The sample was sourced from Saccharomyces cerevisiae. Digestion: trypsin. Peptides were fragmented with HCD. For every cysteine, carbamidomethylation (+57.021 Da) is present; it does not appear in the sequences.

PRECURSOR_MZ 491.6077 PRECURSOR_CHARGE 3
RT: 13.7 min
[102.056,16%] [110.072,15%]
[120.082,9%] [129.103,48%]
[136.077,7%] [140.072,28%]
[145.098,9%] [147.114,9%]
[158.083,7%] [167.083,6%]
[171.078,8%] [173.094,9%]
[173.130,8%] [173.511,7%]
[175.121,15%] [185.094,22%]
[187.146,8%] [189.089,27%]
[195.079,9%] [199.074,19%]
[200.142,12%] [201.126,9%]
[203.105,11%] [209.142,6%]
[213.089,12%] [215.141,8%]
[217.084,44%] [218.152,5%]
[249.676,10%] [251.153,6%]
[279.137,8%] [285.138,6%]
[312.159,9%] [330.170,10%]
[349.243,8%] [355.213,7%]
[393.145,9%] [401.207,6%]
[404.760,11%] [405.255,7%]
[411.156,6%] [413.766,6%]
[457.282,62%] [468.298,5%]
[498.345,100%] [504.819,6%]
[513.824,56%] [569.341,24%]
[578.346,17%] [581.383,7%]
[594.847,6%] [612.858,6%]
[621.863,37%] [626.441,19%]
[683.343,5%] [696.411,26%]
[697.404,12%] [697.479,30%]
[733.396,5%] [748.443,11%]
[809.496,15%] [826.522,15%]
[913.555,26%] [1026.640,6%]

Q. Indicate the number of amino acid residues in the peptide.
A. It contains 13 residues.

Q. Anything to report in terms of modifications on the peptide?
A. None.

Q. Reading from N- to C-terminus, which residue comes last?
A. Arginine (R)

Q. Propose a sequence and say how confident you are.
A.
* ETSELSEAKPLIR: 0.99

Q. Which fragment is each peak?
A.
- a1+, 102.056
- internal TS-H2O, 171.078
- internal LS-CO, 173.130
- y1+, 175.121
- internal TS, 189.089
- internal SE-H2O, 199.074
- internal AK, 200.142
- internal LS, 201.126
- a2+, 203.105
- b2-H2O+, 213.089
- internal SE, 217.084
- y4++, 249.676
- internal SEL-H2O, 312.159
- internal SEL, 330.170
- y6++, 349.243
- y7-H2O++, 404.760
- y7-NH3++, 405.255
- y7++, 413.766
- y8++, 457.282
- y4+, 498.345
- y9-H2O++, 504.819
- y9++, 513.824
- y10-H2O++, 569.341
- y10++, 578.346
- y11-H2O++, 612.858
- y11++, 621.863
- y5+, 626.441
- y6+, 697.479
- y7-NH3+, 809.496
- y7+, 826.522
- y8+, 913.555
- y9+, 1026.640
Looks chimeric with: ATIDILHAK, 2+, precursor 491.29. Ions: y1+ 147.114, b2+ 173.094, y2+ 218.152, y3+ 355.213, b4+ 401.207, y4+ 468.298, y5+ 581.383, y6+ 696.411